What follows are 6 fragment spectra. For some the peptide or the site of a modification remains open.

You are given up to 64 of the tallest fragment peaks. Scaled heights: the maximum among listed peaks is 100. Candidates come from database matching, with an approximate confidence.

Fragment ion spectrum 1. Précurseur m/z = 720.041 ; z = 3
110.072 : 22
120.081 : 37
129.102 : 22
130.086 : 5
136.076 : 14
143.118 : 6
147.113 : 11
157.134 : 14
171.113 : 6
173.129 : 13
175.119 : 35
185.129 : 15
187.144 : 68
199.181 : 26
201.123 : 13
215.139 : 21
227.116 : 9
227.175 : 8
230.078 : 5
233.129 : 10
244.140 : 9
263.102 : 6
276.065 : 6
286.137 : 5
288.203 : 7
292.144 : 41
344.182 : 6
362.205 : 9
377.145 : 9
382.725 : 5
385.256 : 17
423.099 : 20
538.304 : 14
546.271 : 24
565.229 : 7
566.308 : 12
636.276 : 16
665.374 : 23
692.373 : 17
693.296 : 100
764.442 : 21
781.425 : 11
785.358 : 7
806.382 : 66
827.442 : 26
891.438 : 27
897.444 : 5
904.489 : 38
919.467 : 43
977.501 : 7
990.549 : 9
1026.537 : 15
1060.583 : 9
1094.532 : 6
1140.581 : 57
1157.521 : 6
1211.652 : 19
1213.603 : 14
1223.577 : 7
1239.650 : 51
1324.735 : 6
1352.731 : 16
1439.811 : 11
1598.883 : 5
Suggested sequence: SRPPQVVFDNVLIGATC[+57.0215]ER
Conf.: 99%
Runners-up: none in contention
Peak assignments: 175.119 [y1], 636.276 [y5], 693.296 [y6], 806.382 [y7], 919.467 [y8], 244.140 [b2], 566.308 [b5], 665.374 [b6], 764.442 [b7], 382.725 [b7^2], 1026.537 [b9], 1140.581 [b10], 1239.650 [b11], 1352.731 [b12], 227.116 [b2-17], 1211.652 [a11], 1324.735 [a12], 143.118 [int(IG-28)], 171.113 [int(IG)], 199.181 [int(LI-28)], 227.175 [int(LI)], 230.078 [int(DN)], 263.102 [int(FD)], 377.145 [int(FDN)], 120.081 [imm F]

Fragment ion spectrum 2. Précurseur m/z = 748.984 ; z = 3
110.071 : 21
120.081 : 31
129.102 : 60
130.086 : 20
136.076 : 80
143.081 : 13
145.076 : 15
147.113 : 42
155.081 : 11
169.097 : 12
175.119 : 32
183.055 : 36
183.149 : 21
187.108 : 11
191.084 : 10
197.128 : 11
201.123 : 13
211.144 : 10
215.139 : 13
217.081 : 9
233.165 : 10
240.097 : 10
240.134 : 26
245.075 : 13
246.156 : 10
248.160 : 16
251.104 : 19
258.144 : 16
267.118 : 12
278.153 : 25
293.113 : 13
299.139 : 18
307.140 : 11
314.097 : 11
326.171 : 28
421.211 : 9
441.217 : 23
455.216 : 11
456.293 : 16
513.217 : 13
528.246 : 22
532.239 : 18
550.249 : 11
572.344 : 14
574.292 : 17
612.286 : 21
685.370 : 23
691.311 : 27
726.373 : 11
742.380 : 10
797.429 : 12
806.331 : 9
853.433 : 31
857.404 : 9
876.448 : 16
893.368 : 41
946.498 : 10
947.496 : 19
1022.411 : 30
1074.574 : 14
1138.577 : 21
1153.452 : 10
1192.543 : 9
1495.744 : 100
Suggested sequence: EKYEPLDESMESDYSYMK picked at isotope +1
Conf.: 99%
Runners-up: none in contention
Peak assignments: 147.113 [y1], 278.153 [y2], 441.217 [y3], 528.246 [y4], 691.311 [y5], 806.331 [y6], 893.368 [y7], 1022.411 [y8], 1153.452 [y9], 258.144 [b2], 421.211 [b3], 550.249 [b4], 129.102 [y1-18], 130.086 [y1-17], 240.134 [b2-18], 532.239 [b4-18], 267.118 [b4-17^2], 742.380 [b6-18], 857.404 [b7-18], 326.171 [int(PLD)], 455.216 [int(EPLD)], 136.076 [imm Y]

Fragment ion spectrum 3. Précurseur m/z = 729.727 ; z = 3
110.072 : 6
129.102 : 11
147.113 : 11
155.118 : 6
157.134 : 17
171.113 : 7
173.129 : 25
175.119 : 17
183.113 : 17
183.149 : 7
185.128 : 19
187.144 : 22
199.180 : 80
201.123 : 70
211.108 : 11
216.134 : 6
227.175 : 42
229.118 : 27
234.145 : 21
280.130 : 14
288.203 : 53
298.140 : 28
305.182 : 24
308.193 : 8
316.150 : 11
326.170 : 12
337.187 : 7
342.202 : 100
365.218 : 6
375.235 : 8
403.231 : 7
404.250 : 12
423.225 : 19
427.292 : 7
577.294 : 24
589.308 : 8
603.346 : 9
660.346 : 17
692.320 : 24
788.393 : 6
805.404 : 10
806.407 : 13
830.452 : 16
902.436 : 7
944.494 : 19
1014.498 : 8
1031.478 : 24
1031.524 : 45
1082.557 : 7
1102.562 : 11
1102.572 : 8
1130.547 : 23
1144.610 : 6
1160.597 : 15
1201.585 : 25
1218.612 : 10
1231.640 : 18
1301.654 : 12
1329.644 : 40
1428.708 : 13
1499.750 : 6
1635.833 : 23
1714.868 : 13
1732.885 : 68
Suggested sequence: LLDLPPLDVEHNEVAQVASK
Conf.: 99%
Runners-up: none in contention
Peak assignments: 147.113 [y1], 234.145 [y2], 305.182 [y3], 404.250 [y4], 603.346 [y6], 1082.557 [y10], 1635.833 [y15], 1732.885 [y16], 227.175 [b2], 342.202 [b3], 129.102 [y1-18], 216.134 [y2-18], 1714.868 [y16-18], 199.180 [a2], 326.170 [int(DLP)], 423.225 [int(DLPP)], 110.072 [imm H]

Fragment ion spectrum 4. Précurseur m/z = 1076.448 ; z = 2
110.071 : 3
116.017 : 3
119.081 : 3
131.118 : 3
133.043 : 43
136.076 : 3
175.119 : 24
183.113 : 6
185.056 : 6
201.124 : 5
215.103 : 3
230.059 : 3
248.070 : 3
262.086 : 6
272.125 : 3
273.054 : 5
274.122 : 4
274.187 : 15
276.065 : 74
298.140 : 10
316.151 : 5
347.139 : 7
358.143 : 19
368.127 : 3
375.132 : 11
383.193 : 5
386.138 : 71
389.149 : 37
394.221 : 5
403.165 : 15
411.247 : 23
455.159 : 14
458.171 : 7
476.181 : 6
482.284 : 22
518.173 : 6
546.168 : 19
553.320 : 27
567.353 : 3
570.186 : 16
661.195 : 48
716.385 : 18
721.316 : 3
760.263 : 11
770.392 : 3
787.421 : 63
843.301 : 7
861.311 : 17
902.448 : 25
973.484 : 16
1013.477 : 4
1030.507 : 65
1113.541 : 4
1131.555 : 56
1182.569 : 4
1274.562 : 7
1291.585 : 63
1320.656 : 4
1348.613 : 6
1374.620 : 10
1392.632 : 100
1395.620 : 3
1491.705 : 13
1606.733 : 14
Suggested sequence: C[+39.9949]ELC[+57.0215]DVTC[+57.0215]TGADAYAAHVR
Conf.: 75%
Runners-up: none in contention
Peak assignments: 175.119 [y1], 274.187 [y2], 411.247 [y3], 482.284 [y4], 553.320 [y5], 716.385 [y6], 787.421 [y7], 902.448 [y8], 973.484 [y9], 1030.507 [y10], 1131.555 [y11], 1291.585 [y12], 1392.632 [y13], 1491.705 [y14], 1606.733 [y15], 273.054 [b2], 386.138 [b3], 546.168 [b4], 661.195 [b5], 760.263 [b6], 861.311 [b7], 394.221 [y3-17], 770.392 [y7-17], 1013.477 [y10-17], 1113.541 [y11-18], 1274.562 [y12-17], 1374.620 [y13-18], 368.127 [b3-18], 843.301 [b7-18], 116.017 [a1], 358.143 [a3], 518.173 [a4], 183.113 [int(VT-18)], 201.124 [int(VT)], 215.103 [int(DV)], 248.070 [int(C[+57.0215]D-28)], 262.086 [int(TC[+57.0215])], 274.122 [int(LC[+57.0215])], 276.065 [int(C[+57.0215]D)], 298.140 [int(DVT-18)], 316.151 [int(DVT)], 375.132 [int(C[+57.0215]DV)], 389.149 [int(LC[+57.0215]D)], 403.165 [int(ELC[+57.0215])], 476.181 [int(C[+57.0215]DVT)], 110.071 [imm H], 133.043 [imm C(cam)], 136.076 [imm Y]

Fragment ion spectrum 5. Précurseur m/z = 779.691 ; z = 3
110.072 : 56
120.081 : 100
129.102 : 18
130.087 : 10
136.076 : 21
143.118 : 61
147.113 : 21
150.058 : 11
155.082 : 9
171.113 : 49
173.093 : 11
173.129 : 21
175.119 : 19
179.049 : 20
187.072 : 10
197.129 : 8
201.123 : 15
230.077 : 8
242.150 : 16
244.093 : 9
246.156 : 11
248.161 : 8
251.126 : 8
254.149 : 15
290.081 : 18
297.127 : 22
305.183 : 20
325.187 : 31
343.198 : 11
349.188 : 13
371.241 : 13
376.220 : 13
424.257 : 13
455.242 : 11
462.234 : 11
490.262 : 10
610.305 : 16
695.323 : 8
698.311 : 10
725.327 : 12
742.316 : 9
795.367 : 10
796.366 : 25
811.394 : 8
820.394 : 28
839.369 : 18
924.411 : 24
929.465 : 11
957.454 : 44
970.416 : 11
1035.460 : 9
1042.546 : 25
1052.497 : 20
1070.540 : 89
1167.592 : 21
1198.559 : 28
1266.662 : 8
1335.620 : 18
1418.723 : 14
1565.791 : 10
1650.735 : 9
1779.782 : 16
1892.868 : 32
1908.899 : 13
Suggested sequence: RPAPPDADHLPPPGFNDNMFM picked at isotope +1
Conf.: 90%
Runners-up: none in contention
Peak assignments: 150.058 [y1], 297.127 [y2], 820.394 [b8], 957.454 [b9], 1070.540 [b10], 1167.592 [b11], 1418.723 [b14], 1565.791 [b15], 1908.899 [b18], 929.465 [a9], 1042.546 [a10], 349.188 [int(PPPG)], 110.072 [imm H], 120.081 [imm F]

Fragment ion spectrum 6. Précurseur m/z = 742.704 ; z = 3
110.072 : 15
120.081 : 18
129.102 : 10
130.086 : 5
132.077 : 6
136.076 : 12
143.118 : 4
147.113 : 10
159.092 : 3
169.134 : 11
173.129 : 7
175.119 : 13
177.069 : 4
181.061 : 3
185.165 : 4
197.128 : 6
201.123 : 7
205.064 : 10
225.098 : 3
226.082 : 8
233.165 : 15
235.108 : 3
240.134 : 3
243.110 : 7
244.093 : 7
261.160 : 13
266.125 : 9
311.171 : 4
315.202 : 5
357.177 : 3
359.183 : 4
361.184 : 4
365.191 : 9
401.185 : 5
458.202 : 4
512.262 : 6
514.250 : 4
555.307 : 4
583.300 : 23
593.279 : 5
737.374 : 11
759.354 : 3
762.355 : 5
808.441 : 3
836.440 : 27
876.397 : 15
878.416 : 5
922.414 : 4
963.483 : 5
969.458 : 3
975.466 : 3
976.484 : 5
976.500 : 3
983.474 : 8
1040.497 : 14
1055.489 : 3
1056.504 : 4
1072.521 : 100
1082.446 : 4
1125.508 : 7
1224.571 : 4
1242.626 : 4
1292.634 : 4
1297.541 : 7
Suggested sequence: GAHVFAPGVM[+15.9949]GLPVNC[+57.0215]QLGER picked at isotope +1
Conf.: 99%
Runners-up: none in contention
Peak assignments: 175.119 [y1], 361.184 [y3], 762.355 [y6], 876.397 [y7], 975.466 [y8], 1072.521 [y9], 1242.626 [y11], 266.125 [b3], 365.191 [b4], 512.262 [b5], 583.300 [b6], 737.374 [b8], 836.440 [b9], 983.474 [b10], 1040.497 [b11], 1055.489 [y9-17], 976.500 [b11-64], 555.307 [a6], 808.441 [a9], 169.134 [int(PV-28)], 177.069 [int(M[+15.9949]G-28)], 197.128 [int(PV)], 205.064 [int(M[+15.9949]G)], 311.171 [int(PVN)], 401.185 [int(PGVM[+15.9949])], 110.072 [imm H], 120.081 [imm F]

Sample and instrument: The study's record names Spodoptera frugiperda and Trichoplusia ni. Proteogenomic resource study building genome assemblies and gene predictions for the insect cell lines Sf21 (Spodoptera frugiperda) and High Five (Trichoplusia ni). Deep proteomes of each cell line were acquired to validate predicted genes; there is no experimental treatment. Digested with trypsin. Where isotope peaks gave a fragment's charge, it was converted to its singly charged m/z.